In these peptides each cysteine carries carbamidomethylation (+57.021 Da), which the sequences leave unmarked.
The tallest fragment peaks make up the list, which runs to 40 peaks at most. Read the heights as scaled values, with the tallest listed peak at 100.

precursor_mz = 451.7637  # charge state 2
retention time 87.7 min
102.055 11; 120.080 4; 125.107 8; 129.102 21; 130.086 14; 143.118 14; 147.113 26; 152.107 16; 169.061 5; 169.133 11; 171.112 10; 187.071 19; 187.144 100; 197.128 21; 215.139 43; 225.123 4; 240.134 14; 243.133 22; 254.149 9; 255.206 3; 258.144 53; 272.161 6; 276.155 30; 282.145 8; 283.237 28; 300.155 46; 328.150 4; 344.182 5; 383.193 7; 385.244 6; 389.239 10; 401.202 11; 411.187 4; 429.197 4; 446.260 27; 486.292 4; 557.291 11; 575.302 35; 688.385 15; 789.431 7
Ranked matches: {"LTIEGLEK": "99%"}
Modified residues: none
Chemical formula: C40H71N9O14
Share of listed intensity explained: 82%
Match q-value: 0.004
Species: Mytilus galloprovincialis
Residues the ladder does not order: none
Fragment annotation:
147.113 y1
276.155 y2
389.239 y3
446.260 y4
575.302 y5
688.385 y6
789.431 y7
215.139 b2
129.102 y1-H2O
130.086 y1-NH3
258.144 y2-H2O
557.291 y5-H2O
197.128 b2-H2O
187.144 a2
143.118 internal GL-CO
169.061 internal EG-H2O
171.112 internal GL
187.071 internal EG
225.123 internal IE-H2O
243.133 internal IE
282.145 internal IEG-H2O
300.155 internal IEG
344.182 internal TIE
401.202 internal TIEG
429.197 internal EGLE
102.055 E immonium

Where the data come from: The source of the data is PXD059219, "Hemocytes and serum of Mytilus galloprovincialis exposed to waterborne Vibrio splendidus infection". This sample is of Mytilus galloprovincialis origin. The sample: run type: fraction series; material: hemocytes; tmt mix: 5 control and 5 Vibrio splendidus infected pools; fraction: high pH fraction 1. Digestion protease: trypsin. Spectra were acquired on LTQ Orbitrap Elite.